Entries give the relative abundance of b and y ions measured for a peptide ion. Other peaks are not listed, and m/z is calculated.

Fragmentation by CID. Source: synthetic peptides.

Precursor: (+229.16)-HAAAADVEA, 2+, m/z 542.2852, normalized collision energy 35
219.098 = 30 "y(2)"
290.674 = 20 "b(4)²⁺"
318.166 = 20 "y(3)"
326.192 = 20 "b(5)²⁺"
383.706 = 559 "b(6)²⁺"
433.193 = 360 "y(4)"
438.266 = 10 "b(2)"
497.761 = 999 "b(8)²⁺"
504.230 = 10 "y(5)"
509.303 = 30 "b(3)"
580.340 = 40 "b(4)"
651.378 = 70 "b(5)"
766.405 = 120 "b(6)"
865.473 = 190 "b(7)"

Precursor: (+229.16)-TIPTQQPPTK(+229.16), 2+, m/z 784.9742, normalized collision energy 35
331.218 = 230 "b(1)"
376.276 = 150 "y(1)"
400.247 = 40 "y(5)²⁺"
444.302 = 470 "b(2)"
477.323 = 130 "y(2)"
514.801 = 10 "y(7)²⁺"
541.355 = 10 "b(3)"
563.327 = 40 "y(8)²⁺"
574.376 = 130 "y(3)"
619.869 = 60 "y(9)²⁺"
642.402 = 40 "b(4)"
671.429 = 999 "y(4)"
770.461 = 160 "b(5)"
799.488 = 40 "y(5)"
898.520 = 480 "b(6)"
927.546 = 30 "y(6)"
995.572 = 160 "b(7)"
1028.594 = 30 "y(7)"
1125.646 = 649 "y(8)"
1193.673 = 30 "b(9)"
1238.731 = 50 "y(9)"

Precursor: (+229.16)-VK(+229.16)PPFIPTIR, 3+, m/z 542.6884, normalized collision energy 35
175.119 = 190 "y(1)"
288.203 = 30 "y(2)"
300.197 = 10 "y(5)²⁺"
329.239 = 569 "b(1)"
343.752 = 849 "b(2)²⁺"
392.278 = 80 "b(3)²⁺"
422.258 = 30 "y(7)²⁺"
470.784 = 240 "y(8)²⁺"
486.303 = 380 "y(4)"
514.339 = 669 "b(5)²⁺"
570.881 = 999 "b(6)²⁺"
599.388 = 140 "y(5)"
619.407 = 40 "b(7)²⁺"
649.413 = 749 "y(9)²⁺"
669.931 = 699 "b(8)²⁺"
686.497 = 190 "b(2)"
726.473 = 300 "b(9)²⁺"
746.456 = 50 "y(6)"
843.509 = 160 "y(7)"
940.561 = 729 "y(8)"
1027.670 = 20 "b(5)"
1140.755 = 130 "b(6)"

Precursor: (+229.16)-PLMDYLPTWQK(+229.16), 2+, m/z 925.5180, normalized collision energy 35
376.276 = 110 "y(1)"
440.307 = 120 "b(2)"
501.303 = 10 "y(6)²⁺"
504.334 = 90 "y(2)"
571.348 = 130 "b(3)"
686.374 = 839 "b(4)"
690.414 = 90 "y(3)"
791.461 = 50 "y(4)"
849.438 = 420 "b(5)"
888.514 = 999 "y(5)"
962.522 = 699 "b(6)"
1001.598 = 180 "y(6)"
1059.575 = 10 "b(7)"
1160.622 = 80 "b(8)"
1164.661 = 689 "y(7)"
1279.688 = 220 "y(8)"
1346.702 = 30 "b(9)"
1410.729 = 150 "y(9)"
1474.760 = 90 "b(10)"
1523.813 = 20 "y(10)"

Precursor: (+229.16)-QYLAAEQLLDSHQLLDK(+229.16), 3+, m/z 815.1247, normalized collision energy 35
358.229 = 80 "b(1)"
359.239 = 30 "y(4)²⁺"
376.276 = 639 "y(1)"
491.303 = 460 "y(2)"
521.292 = 110 "b(2)"
535.314 = 190 "y(7)²⁺"
592.827 = 80 "y(8)²⁺"
604.387 = 639 "y(3)"
634.376 = 210 "b(3)"
649.369 = 70 "y(9)²⁺"
705.413 = 380 "b(4)"
717.471 = 909 "y(4)"
769.941 = 40 "y(11)²⁺"
776.450 = 310 "b(5)"
799.922 = 120 "b(12)²⁺"
834.462 = 30 "y(12)²⁺"
845.529 = 460 "y(5)"
863.952 = 789 "b(13)²⁺"
869.980 = 60 "y(13)²⁺"
905.493 = 380 "b(6)"
920.494 = 869 "b(14)²⁺"
962.041 = 70 "y(15)²⁺"
977.036 = 380 "b(15)²⁺"
982.588 = 200 "y(6)"
1033.552 = 320 "b(7)"
1034.549 = 999 "b(16)²⁺"
1043.573 = 190 "y(16)²⁺"
1069.620 = 150 "y(7)"
1146.636 = 300 "b(8)"
1184.647 = 220 "y(8)"
1259.720 = 200 "b(9)"
1297.731 = 90 "y(9)"
1374.747 = 420 "b(10)"
1410.815 = 20 "y(10)"
1461.779 = 170 "b(11)"
1598.838 = 20 "b(12)"

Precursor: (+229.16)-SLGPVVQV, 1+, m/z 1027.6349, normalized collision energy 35
317.202 = 80 "b(1)"
345.213 = 10 "y(3)"
430.286 = 250 "b(2)"
487.308 = 280 "b(3)"
541.334 = 60 "y(5)"
584.361 = 50 "b(4)"
598.356 = 50 "y(6)"
683.429 = 859 "b(5)"
711.440 = 80 "y(7)"
782.497 = 999 "b(6)"
910.556 = 809 "b(7)"

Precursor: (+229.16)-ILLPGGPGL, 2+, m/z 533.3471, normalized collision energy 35
286.176 = 400 "y(3)"
343.198 = 90 "y(4)"
456.338 = 40 "b(2)"
497.272 = 929 "y(6)"
569.422 = 999 "b(3)"
610.356 = 40 "y(7)"
723.497 = 120 "b(5)"
780.518 = 609 "b(6)"
934.592 = 90 "b(8)"

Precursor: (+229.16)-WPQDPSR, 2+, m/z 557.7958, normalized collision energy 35
175.119 = 40 "y(1)"
359.204 = 759 "y(3)"
416.250 = 140 "b(1)"
641.361 = 10 "b(3)"
699.342 = 120 "y(6)"
756.388 = 999 "b(4)"
940.473 = 10 "b(6)"

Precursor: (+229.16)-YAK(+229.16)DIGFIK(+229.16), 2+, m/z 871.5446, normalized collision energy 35
376.276 = 300 "y(1)"
393.234 = 50 "b(1)"
464.271 = 50 "b(2)"
468.781 = 80 "b(4)²⁺"
489.360 = 140 "y(2)"
525.323 = 20 "b(5)²⁺"
553.834 = 50 "b(6)²⁺"
627.368 = 140 "b(7)²⁺"
636.428 = 70 "y(3)"
639.913 = 70 "y(7)²⁺"
675.431 = 160 "y(8)²⁺"
683.910 = 110 "b(8)²⁺"
693.450 = 250 "y(4)"
806.534 = 779 "y(5)"
821.529 = 180 "b(3)"
921.561 = 150 "y(6)"
936.555 = 999 "b(4)"
1049.640 = 140 "b(5)"
1106.661 = 90 "b(6)"
1253.729 = 160 "b(7)"
1278.819 = 60 "y(7)"
1349.856 = 80 "y(8)"
1366.813 = 180 "b(8)"